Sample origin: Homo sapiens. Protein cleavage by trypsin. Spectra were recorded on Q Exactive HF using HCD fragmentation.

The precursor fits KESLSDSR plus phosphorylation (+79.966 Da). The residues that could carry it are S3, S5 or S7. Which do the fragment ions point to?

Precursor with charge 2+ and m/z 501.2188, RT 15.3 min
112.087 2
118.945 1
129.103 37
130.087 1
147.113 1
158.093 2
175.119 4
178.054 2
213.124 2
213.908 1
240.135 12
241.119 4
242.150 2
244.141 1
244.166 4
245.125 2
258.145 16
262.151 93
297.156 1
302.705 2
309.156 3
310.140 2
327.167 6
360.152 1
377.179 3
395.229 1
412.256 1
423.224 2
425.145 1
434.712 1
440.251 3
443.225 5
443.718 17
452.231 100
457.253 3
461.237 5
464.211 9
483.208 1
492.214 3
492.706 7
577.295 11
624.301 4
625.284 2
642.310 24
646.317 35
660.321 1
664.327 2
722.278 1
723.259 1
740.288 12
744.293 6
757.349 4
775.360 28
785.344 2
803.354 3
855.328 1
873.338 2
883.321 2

It sits on S3: KES[Phospho]LSDSR. Localization to S3 is in line with b3 at 425.145, y4 at 464.211 and y5 at 577.295; localization to S5 is not. S3 accounts for y2 at 262.151, y5 at 577.295 and b6 at 740.288, which S7 cannot do.

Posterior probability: 99%
Fragment matches: precursor-H3PO4^2 at 452.231, y2 at 262.151, y6-H3PO4 at 646.317, y7-H3PO4 at 775.360, b6-H3PO4 at 642.310, b2 at 258.145, b6 at 740.288, b2-H2O at 240.135, y5 at 577.295, y4 at 464.211, precursor-NH3^2 at 492.706, b3-H3PO4 at 327.167, y6 at 744.293, y1 at 175.119, b2-NH3 at 241.119, precursor-H2O^2 at 492.214, b4-H3PO4 at 440.251, y3 at 377.179, y2-NH3 at 245.125, immonium R-NH3 at 112.087, y7 at 873.338, y1-NH3 at 158.093, y7-H2O at 855.328, b6-H2O at 722.278, b3 at 425.145, y2-H2O at 244.141, b6-NH3 at 723.259, y3-NH3 at 360.152